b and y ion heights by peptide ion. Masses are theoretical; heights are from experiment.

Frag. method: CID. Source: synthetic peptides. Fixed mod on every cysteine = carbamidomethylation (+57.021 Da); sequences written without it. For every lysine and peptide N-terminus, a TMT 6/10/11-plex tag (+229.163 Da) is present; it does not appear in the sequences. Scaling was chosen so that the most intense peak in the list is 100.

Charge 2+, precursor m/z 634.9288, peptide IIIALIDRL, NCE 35
mz 981.65 intens 10 "b7"
mz 926.60 intens 9 "y8"
mz 866.63 intens 3 "b6"
mz 813.52 intens 7 "y7"
mz 753.54 intens 8 "b5"
mz 700.44 intens 3 "y6"
mz 640.46 intens 2 "b4"
mz 629.40 intens 2 "y5"
mz 569.42 intens 100 "b3"
mz 456.34 intens 4 "b2"
mz 343.25 intens 4 "b1"
mz 315.20 intens 3 "y5++"
mz 288.20 intens 8 "y2"

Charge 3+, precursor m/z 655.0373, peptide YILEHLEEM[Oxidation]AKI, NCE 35
mz 1078.60 intens 6 "y7"
mz 998.59 intens 5 "b6"
mz 965.52 intens 27 "y6"
mz 885.50 intens 20 "b5"
mz 836.47 intens 23 "y5"
mz 748.44 intens 41 "b4"
mz 737.88 intens 25 "b10++"
mz 729.40 intens 2 "y10++"
mz 707.43 intens 19 "y4"
mz 702.36 intens 36 "b9++"
mz 628.84 intens 36 "b8++"
mz 619.40 intens 9 "b3"
mz 608.33 intens 8 "y8++"
mz 564.32 intens 77 "b7++"
mz 560.40 intens 25 "y3"
mz 539.80 intens 5 "y7++"
mz 506.32 intens 3 "b2"
mz 499.80 intens 41 "b6++"
mz 489.36 intens 23 "y2"
mz 443.26 intens 100 "b5++"
mz 393.23 intens 2 "b1"

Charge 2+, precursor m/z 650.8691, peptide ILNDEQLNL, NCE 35
mz 1169.64 intens 2 "b8"
mz 1055.59 intens 92 "b7"
mz 958.48 intens 4 "y8"
mz 942.51 intens 100 "b6"
mz 845.40 intens 4 "y7"
mz 814.45 intens 33 "b5"
mz 685.41 intens 10 "b4"
mz 570.38 intens 12 "b3"
mz 487.29 intens 8 "y4"
mz 456.34 intens 12 "b2"
mz 359.23 intens 12 "y3"
mz 343.25 intens 10 "b1"
mz 246.14 intens 24 "y2"

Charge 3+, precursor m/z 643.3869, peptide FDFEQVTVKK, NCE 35
mz 1195.62 intens 4 "b8"
mz 1160.78 intens 2 "y6"
mz 1096.55 intens 6 "b7"
mz 1032.72 intens 7 "y5"
mz 995.50 intens 18 "b6"
mz 933.65 intens 32 "y4"
mz 896.44 intens 32 "b5"
mz 832.60 intens 16 "y3"
mz 776.46 intens 81 "y9++"
mz 768.38 intens 48 "b4"
mz 733.53 intens 34 "y2"
mz 718.95 intens 81 "y8++"
mz 645.41 intens 4 "y7++"
mz 580.89 intens 34 "y6++"
mz 516.86 intens 17 "y5++"
mz 492.27 intens 100 "b2"
mz 467.33 intens 57 "y4++"
mz 416.80 intens 16 "y3++"
mz 377.24 intens 17 "b1"
mz 376.28 intens 31 "y1"
mz 367.27 intens 10 "y2++"
mz 188.64 intens 1 "y1++"

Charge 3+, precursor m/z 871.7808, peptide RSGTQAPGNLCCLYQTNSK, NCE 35
mz 1807.88 intens 3 "b14"
mz 1783.87 intens 1 "y13"
mz 1644.81 intens 4 "b13"
mz 1515.75 intens 3 "y10"
mz 1402.67 intens 9 "y9"
mz 1371.70 intens 3 "b11"
mz 1242.64 intens 14 "y8"
mz 1211.67 intens 12 "b10"
mz 1119.53 intens 8 "b18++"
mz 1098.59 intens 11 "b9"
mz 1082.60 intens 16 "y7"
mz 1076.02 intens 19 "b17++"
mz 1071.02 intens 1 "y17++"
mz 1019.00 intens 22 "b16++"
mz 984.54 intens 4 "b8"
mz 969.52 intens 95 "y6"
mz 968.47 intens 76 "b15++"
mz 927.52 intens 4 "b7"
mz 904.44 intens 62 "b14++"
mz 892.44 intens 28 "y13++"
mz 843.91 intens 3 "y12++"
mz 830.47 intens 51 "b6"
mz 822.91 intens 78 "b13++"
mz 815.40 intens 7 "y11++"
mz 806.46 intens 53 "y5"
mz 766.37 intens 62 "b12++"
mz 759.43 intens 16 "b5"
mz 758.38 intens 5 "y10++"
mz 701.84 intens 3 "y9++"
mz 686.35 intens 24 "b11++"
mz 678.40 intens 100 "y4"
mz 631.37 intens 3 "b4"
mz 621.82 intens 3 "y8++"
mz 606.34 intens 18 "b10++"
mz 577.35 intens 35 "y3"
mz 549.80 intens 30 "b9++"
mz 541.81 intens 4 "y7++"
mz 530.32 intens 3 "b3"
mz 492.77 intens 1 "b8++"
mz 485.26 intens 3 "y6++"
mz 473.30 intens 3 "b2"
mz 464.26 intens 7 "b7++"
mz 463.31 intens 20 "y2"
mz 415.74 intens 4 "b6++"
mz 386.27 intens 15 "b1"
mz 380.22 intens 3 "b5++"
mz 376.28 intens 23 "y1"

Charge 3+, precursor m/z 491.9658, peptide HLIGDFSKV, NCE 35
mz 881.49 intens 12 "y6"
mz 824.47 intens 4 "y5"
mz 765.45 intens 19 "b5"
mz 709.44 intens 15 "y4"
mz 678.91 intens 4 "b8++"
mz 650.42 intens 8 "b4"
mz 593.40 intens 21 "b3"
mz 562.38 intens 52 "y3"
mz 500.28 intens 19 "b7++"
mz 480.31 intens 33 "b2"
mz 475.34 intens 33 "y2"
mz 456.76 intens 38 "b6++"
mz 441.25 intens 6 "y6++"
mz 383.23 intens 100 "b5++"
mz 367.23 intens 8 "b1"
mz 355.23 intens 8 "y4++"
mz 325.71 intens 10 "b4++"
mz 297.20 intens 12 "b3++"

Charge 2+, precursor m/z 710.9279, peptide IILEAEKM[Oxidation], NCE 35
mz 1078.60 intens 22 "y7"
mz 965.52 intens 22 "y6"
mz 898.54 intens 22 "b6"
mz 852.43 intens 15 "y5"
mz 769.50 intens 8 "b5"
mz 723.39 intens 14 "y4"
mz 698.46 intens 27 "b4"
mz 652.35 intens 8 "y3"
mz 628.40 intens 100 "b7++"
mz 569.42 intens 24 "b3"
mz 523.31 intens 15 "y2"
mz 456.34 intens 25 "b2"
mz 343.25 intens 27 "b1"